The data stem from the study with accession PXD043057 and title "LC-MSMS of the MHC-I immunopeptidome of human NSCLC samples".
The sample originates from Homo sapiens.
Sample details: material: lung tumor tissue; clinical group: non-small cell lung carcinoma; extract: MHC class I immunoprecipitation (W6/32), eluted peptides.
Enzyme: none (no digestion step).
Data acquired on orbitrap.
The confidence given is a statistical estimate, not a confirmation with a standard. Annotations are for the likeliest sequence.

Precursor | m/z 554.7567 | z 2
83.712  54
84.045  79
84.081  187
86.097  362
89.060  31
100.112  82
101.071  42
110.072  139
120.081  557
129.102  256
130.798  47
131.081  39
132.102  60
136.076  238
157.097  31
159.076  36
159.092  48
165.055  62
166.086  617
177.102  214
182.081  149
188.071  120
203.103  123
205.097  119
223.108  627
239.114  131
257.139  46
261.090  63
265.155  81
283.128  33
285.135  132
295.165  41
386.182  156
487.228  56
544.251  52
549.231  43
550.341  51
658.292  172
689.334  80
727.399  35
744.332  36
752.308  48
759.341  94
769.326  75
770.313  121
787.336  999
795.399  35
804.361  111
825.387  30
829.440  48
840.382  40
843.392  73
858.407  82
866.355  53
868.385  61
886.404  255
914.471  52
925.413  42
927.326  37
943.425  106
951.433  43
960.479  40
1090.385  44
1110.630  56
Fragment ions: 166.086 y1, 223.108 y2, 239.114 b2, 386.182 b3, 487.228 b4, 544.251 b5, 658.292 b6, 787.336 b7, 886.404 b8, 943.425 b9, 205.097 y2-H2O, 769.326 b7-H2O, 770.313 b7-NH3, 925.413 b9-H2O, 759.341 a7, 858.407 a8, 129.102 int(VG-CO), 131.081 int(TG-CO), 157.097 int(VG), 159.076 int(TG), 257.139 int(HF-CO), 285.135 int(HF), 84.045 E-H2O immonium, 110.072 H immonium, 120.081 F immonium
Peptide call: THFTGNEVGF, probability 0.99
Chemical formula: C50H69N13O16
Calculated monoisotopic mass: 1107.4985 Da
Error: +0.3 ppm
Source protein: TM2 domain-containing protein 1 (TM2D1, Q9BX74)
Species: Homo sapiens
Neutral mass: 1107.499 Da
Residues whose order the peaks leave open: T1-H2